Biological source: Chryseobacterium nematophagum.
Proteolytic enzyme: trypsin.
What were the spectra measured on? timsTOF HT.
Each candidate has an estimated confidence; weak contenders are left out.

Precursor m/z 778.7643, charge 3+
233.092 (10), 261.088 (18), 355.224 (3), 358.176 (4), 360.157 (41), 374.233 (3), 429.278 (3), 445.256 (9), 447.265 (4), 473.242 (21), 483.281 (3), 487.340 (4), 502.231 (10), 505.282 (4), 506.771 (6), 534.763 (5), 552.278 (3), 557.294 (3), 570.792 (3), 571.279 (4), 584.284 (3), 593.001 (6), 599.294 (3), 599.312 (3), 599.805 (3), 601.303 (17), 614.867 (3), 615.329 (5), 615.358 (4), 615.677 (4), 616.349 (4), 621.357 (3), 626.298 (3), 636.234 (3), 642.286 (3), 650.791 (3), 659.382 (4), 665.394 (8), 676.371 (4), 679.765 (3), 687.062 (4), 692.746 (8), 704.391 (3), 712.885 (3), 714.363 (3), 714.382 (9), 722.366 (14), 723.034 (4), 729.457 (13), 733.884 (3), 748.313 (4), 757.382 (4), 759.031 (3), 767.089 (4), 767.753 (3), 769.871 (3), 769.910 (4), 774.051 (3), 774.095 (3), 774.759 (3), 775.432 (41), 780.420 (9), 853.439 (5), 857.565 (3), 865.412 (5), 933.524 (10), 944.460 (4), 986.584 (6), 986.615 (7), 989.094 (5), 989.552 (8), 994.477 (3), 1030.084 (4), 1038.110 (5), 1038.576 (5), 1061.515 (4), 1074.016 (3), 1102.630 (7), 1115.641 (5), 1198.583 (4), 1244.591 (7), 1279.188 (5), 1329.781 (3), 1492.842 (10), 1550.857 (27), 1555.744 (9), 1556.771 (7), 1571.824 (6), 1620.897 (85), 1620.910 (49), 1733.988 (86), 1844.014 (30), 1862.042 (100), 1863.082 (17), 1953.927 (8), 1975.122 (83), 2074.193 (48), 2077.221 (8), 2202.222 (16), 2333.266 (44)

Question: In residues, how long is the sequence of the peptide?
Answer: It has 20 residues.

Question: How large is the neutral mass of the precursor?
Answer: It comes to 2333.271 Da, via (m/z − 1.00728) × 3.

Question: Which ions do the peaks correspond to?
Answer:
mz,ion
487.34,y4
729.46,y6
857.57,y7
429.28,y7++
986.58,y8
1115.64,y9
614.87,y10++
1329.78,y11
665.39,y11++
1492.84,y12
775.43,y13++
1620.90,y14
1733.99,y15
1862.04,y16
1975.12,y17
2074.19,y18
261.09,b2
360.16,b3
473.24,b4
601.30,b5
714.38,b6
1844.01,y16-H2O
584.28,b5-NH3
233.09,a2

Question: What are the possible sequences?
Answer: MEVIQIAGYTLEEKIEIAKR
Match probability: 99%
Other contenders: none close

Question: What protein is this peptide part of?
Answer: Lon protease (lon, A0A3M7LEK1), residues 515 to 534.

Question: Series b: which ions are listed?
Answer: b2, b3, b4, b5 and b6.

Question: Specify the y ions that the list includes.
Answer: y4, y6, y7, y8, y9, y10, y11, y12, y13, y14, y15, y16, y17 and y18.